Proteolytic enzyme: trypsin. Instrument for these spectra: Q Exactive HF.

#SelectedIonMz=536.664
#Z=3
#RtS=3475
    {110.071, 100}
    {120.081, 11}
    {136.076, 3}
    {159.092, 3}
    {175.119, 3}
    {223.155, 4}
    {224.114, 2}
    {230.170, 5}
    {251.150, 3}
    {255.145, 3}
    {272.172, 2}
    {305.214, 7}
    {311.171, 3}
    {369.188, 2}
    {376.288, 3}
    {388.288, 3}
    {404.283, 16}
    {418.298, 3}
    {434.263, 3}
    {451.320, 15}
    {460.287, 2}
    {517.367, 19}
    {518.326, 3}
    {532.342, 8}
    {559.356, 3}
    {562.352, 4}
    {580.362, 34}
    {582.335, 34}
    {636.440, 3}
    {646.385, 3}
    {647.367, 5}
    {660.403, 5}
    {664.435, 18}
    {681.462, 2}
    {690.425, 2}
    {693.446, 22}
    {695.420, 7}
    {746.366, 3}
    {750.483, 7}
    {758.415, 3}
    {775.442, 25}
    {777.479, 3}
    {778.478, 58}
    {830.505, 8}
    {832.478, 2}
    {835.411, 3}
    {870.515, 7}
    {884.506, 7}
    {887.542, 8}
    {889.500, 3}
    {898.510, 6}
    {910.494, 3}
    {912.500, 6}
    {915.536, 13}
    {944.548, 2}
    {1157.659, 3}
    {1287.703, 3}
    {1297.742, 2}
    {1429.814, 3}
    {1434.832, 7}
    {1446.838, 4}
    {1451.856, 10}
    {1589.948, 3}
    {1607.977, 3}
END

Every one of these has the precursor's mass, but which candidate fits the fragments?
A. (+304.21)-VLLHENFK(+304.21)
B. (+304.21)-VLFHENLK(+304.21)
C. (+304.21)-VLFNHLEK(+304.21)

C
Compare the matched b and y ions: 4 for A, 6 for B and 11 for C.

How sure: 0.99
Peak annotations: Imm-H 110.071; b4 778.478; y2 580.362; y3 693.446; b2 517.367; b3 664.435; b1 404.283; y1 451.320; b5 915.536; Imm-F 120.081; y4 830.505; a5 887.542; cleaved tag 305.214; a4 750.483; b5-NH3 898.510; y2-H2O 562.352; int HL-CO 223.155; a1 376.288; p 1607.977; int HL 251.150; a3 636.440; b7 1157.659; y5 944.548